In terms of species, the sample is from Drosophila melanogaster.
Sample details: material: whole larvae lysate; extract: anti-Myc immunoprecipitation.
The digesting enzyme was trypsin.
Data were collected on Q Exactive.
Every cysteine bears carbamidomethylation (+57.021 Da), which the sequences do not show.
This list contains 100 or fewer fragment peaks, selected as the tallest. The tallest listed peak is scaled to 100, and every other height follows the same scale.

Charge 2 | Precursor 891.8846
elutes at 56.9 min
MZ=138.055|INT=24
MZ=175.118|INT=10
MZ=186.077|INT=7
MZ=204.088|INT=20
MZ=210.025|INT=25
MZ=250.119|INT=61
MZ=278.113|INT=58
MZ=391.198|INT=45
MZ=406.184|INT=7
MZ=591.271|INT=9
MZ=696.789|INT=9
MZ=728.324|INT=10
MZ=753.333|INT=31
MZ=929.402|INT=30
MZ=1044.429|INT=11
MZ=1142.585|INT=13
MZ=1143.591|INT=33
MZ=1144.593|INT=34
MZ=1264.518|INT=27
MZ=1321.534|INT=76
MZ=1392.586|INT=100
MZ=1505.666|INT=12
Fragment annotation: 175.118 is y1 +R, 406.184 is y3 +AC, 591.271 is y5 +NA, 728.324 is y6 +H, 929.402 is y8 +SN, 1044.429 is y9 +D, 1264.518 is y11 +GY, 1321.534 is y12 +G, 1392.586 is y13 +A, 696.789 is y13^2, 1505.666 is y14 +I, 753.333 is y14^2, 278.113 is b2 +NY, 391.198 is b3 +I, 250.119 is a2
Top candidate: NYIAGGYDSNHNAACR
Assignment confidence: 99%
Mods: only the fixed ones | Chemical formula: C73H107N25O26S | Monoisotopic mass: 1781.7540 Da | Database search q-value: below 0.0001 | Order not fixed by the main ion series: N1-Y2, G6-Y7, S9-N10, N12-A13, A14-C15